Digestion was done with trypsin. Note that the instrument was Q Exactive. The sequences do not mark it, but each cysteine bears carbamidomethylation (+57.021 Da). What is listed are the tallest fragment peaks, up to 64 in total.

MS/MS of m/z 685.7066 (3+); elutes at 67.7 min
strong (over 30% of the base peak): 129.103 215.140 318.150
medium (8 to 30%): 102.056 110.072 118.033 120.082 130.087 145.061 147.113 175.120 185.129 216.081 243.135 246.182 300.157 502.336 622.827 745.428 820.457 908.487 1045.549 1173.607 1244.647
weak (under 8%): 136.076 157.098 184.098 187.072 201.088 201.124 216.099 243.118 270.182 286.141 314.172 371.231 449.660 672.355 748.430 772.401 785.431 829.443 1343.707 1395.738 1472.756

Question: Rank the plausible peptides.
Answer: LEGVLAEVAQHYQDTLIR (very high, 99%)

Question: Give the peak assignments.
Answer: 102.056 [Imm-E], 110.072 [Imm-H], 136.076 [Imm-Y], 175.120 [y1+], 215.140 [a2+], 243.135 [b2+], 270.182 [int GVL], 286.141 [int EGV], 300.157 [b3+], 314.172 [int LAE], 502.336 [y4+], 622.827 [y10++], 672.355 [y11++], 745.428 [y6+], 772.401 [y13++], 908.487 [y7+], 1045.549 [y8+], 1173.607 [y9+], 1244.647 [y10+], 1343.707 [y11+], 1472.756 [y12+]

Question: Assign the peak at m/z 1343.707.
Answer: Peak at m/z 1343.707, assigned y11+: the last 11 residues (VAQHYQDTLIR), charge 1+.